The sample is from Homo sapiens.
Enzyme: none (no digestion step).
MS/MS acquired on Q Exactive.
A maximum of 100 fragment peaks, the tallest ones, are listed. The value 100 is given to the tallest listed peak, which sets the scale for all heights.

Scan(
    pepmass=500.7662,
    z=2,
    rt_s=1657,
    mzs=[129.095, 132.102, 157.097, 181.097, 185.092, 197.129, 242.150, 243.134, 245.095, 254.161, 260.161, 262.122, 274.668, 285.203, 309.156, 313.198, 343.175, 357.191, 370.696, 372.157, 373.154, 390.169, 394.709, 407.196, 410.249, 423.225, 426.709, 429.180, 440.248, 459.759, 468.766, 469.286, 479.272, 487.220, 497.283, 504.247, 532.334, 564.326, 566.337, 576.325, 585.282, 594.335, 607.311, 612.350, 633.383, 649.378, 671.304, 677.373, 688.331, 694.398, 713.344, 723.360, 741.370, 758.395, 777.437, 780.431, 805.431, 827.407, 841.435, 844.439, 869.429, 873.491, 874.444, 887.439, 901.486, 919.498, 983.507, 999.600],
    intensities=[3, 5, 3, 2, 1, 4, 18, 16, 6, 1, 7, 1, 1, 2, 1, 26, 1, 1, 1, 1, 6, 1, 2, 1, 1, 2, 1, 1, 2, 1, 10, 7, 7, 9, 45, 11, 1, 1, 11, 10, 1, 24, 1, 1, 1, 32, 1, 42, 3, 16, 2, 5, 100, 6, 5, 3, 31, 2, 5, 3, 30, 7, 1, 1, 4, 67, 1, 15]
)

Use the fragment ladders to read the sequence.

A precursor at m/z 500.7662 with charge 2+ means a neutral mass of 999.518 Da.

From a start of water plus a proton (19.018), the y ions read from the C-terminal end:
y1 132.102: +113.084 = L/I
y2 260.161: +128.059 = Q
y3 407.196: +147.035 = M(+15.99)
y4 504.247: +97.051 = P
y6 688.331: +184.084 = maybe P + S; order not shown
y7 844.439: +156.108 = R
From: last y ion; to: whole peptide (MH+); difference: 156.09 = maybe R, or G + V; order not shown

b series, read from the N-terminus, beginning at a proton (1.007):
b(n) 157.097: +156.090 = maybe R, or G + V; order not shown
b(n) 313.198: +156.101 = R
b(n) 410.249: +97.051 = P
b(n) 497.283: +87.034 = S
b(n) 594.335: +97.052 = P
b(n) 741.370: +147.035 = M(+15.99)
b(n) 869.429: +128.059 = Q
What is left from the last b ion to MH+ less water: 113.09 = L/I

These singly charged ions give only part of the sequence: <156.090>RPSPM[Oxidation]QL. L stands for leucine or isoleucine, which have the same mass.

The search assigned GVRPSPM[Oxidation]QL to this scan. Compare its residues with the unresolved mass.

- GV: calculated 156.090, observed 156.090
Its calculated mass is 999.517 Da, and the precursor gives 999.518.

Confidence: 99%
Fragment annotation: 132.102 (y1) | 157.097 (b2) | 185.092 (PS internal) | 242.150 (y2-H2O) | 243.134 (y2-NH3) | 245.095 (PM[Oxidation] internal) | 254.161 (RP internal) | 260.161 (y2) | 285.203 (a3) | 313.198 (b3) | 373.154 (PM[Oxidation]Q internal) | 390.169 (y3-NH3) | 407.196 (y3) | 410.249 (b4) | 426.709 (b8-NH3++) | 429.180 (PSPM[Oxidation] internal) | 440.248 (y4-CH4SO) | 468.766 (prec-CH4SO++) | 469.286 (a5) | 479.272 (b5-H2O) | 487.220 (y4-NH3) | 497.283 (b5) | 504.247 (y4) | 566.337 (a6) | 576.325 (b6-H2O) | 594.335 (b6) | 671.304 (y6-NH3) | 677.373 (b7-CH4SO) | 688.331 (y6) | 723.360 (b7-H2O) | 741.370 (b7) | 780.431 (y7-CH4SO) | 805.431 (b8-CH4SO) | 827.407 (y7-NH3) | 841.435 (a8) | 844.439 (y7) | 869.429 (b8)